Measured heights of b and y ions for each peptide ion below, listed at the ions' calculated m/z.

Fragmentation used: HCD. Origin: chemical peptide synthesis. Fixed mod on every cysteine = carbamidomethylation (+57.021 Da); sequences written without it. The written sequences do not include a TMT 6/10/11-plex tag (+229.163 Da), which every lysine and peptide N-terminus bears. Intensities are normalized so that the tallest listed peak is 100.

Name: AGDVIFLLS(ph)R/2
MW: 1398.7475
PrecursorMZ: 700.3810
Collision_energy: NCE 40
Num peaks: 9
175.119 44 y1+
301.207 26 b1+
358.229 13 b2+
473.256 100 b3+
572.324 65 b4+
685.408 84 b5+
832.477 64 b6+
945.561 25 b7+
1058.645 3 b8+

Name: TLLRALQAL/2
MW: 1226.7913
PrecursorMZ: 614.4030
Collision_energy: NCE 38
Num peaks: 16
132.102 28 y1+
203.139 25 y2+
331.218 23 b1+
357.247 35 b4++
392.766 13 b5++
444.302 32 b2+
449.308 22 b6++
513.337 100 b7++
548.856 61 b8++
557.386 41 b3+
671.420 12 y6+
713.487 4 b4+
784.504 17 y7+
897.588 28 y8+
1025.667 9 b7+
1096.704 1 b8+

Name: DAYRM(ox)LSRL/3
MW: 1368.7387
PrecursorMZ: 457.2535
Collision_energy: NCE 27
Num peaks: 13
132.102 9 y1+
288.203 8 y2+
345.197 100 b1+
368.203 55 b4++
375.235 30 y3+
416.234 93 b2+
441.721 14 b5++
488.319 34 y4+
498.263 8 b6++
513.282 95 y8++
541.779 19 b7++
579.298 41 b3+
635.354 26 y5+

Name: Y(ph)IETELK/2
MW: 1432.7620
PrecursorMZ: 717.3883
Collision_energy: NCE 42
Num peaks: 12
376.276 80 y1+
473.200 100 b1+
489.360 44 y2+
586.284 29 b2+
618.402 16 y3+
715.327 35 b3+
719.450 25 y4+
816.374 12 b4+
848.493 16 y5+
945.417 29 b5+
961.577 13 y6+
1058.501 6 b6+

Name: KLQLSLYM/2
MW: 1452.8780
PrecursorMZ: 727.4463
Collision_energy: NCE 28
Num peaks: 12
150.058 1 y1+
313.122 11 y2+
471.331 12 b4++
514.847 31 b5++
571.389 95 b6++
587.428 3 b1+
652.921 100 b7++
700.512 1 b2+
828.571 3 b3+
941.655 4 b4+
1028.687 3 b5+
1141.771 4 b6+

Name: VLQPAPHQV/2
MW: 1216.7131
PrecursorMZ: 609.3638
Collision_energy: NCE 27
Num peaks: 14
246.145 15 y2+
329.239 8 b1+
383.204 10 y3+
442.323 6 b2+
480.257 50 y4+
486.795 72 b7++
550.824 100 b8++
570.381 28 b3+
648.346 10 y6+
667.434 2 b4+
738.471 53 b5+
835.524 1 b6+
889.489 1 y8+
972.583 8 b7+

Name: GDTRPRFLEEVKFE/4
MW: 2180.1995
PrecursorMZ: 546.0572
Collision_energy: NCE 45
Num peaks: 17
148.060 7 y1+
287.192 8 b1+
295.129 9 y2+
330.187 3 b4++
402.219 100 b2+
434.577 1 b9+++
477.591 2 b10+++
508.287 2 y10+++
594.003 11 y12+++
651.362 3 b9++
652.387 14 y3+
715.883 4 b10++
751.455 4 y4+
756.420 1 b5+
761.927 4 y10++
765.417 3 b11++
880.498 2 y5+

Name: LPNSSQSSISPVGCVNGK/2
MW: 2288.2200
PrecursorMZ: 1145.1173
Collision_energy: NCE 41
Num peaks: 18
343.254 100 b1+
376.276 30 y1+
433.297 45 y2+
440.307 6 b2+
547.340 54 y3+
554.350 13 b3+
641.382 11 b4+
646.409 21 y4+
728.414 8 b5+
806.439 20 y5+
856.473 17 b6+
863.461 43 y6+
943.505 10 b7+
962.529 8 y7+
1030.537 18 b8+
1059.582 47 y8+
1146.614 26 y9+
1230.653 7 b10+

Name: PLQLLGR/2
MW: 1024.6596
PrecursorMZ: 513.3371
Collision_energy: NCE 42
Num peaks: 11
175.119 59 y1+
232.140 18 y2+
327.223 3 b1+
345.224 10 y3+
440.307 37 b2+
458.309 11 y4+
568.366 100 b3+
586.367 13 y5+
681.450 41 b4+
699.451 12 y6+
794.534 9 b5+

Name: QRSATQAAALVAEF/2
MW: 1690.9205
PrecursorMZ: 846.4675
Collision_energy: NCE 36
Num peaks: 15
166.086 3 y1+
295.129 1 y2+
486.775 10 b7++
522.293 41 b8++
557.812 100 b9++
614.354 59 b10++
663.888 19 b11++
699.407 10 b12++
763.928 4 b13++
972.542 2 b7+
1043.579 3 b8+
1114.617 11 b9+
1227.701 6 b10+
1326.769 2 b11+
1397.806 2 b12+

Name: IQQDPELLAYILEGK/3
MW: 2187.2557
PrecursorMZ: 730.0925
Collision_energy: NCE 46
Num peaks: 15
343.254 17 b1+
376.276 22 y1+
433.297 61 y2+
471.313 20 b2+
562.340 35 y3+
599.371 16 b3+
675.424 30 y4+
714.398 99 b4+
788.508 7 y5+
811.451 3 b5+
940.494 100 b6+
951.571 3 y6+
1053.578 35 b7+
1166.662 5 b8+
1237.699 4 b9+

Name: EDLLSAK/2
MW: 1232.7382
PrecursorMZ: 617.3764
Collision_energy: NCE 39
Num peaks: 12
359.213 24 b1+
376.276 32 y1+
447.313 23 y2+
474.240 100 b2+
534.345 49 y3+
587.324 43 b3+
647.429 27 y4+
700.408 35 b4+
760.513 34 y5+
787.440 21 b5+
858.477 11 b6+
875.540 19 y6+

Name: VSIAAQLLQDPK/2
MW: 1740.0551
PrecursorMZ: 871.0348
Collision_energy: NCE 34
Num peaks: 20
329.239 8 b1+
376.276 3 y1+
416.271 8 b2+
473.328 100 y2+
529.355 8 b3+
588.355 4 y3+
600.392 10 b4+
671.429 8 b5+
716.414 3 y4+
799.488 10 b6+
829.498 3 y5+
912.572 8 b7+
942.582 2 y6+
1025.656 4 b8+
1070.641 1 y7+
1141.678 1 y8+
1153.714 2 b9+
1212.715 2 y9+
1268.741 14 b10+
1412.831 1 y11+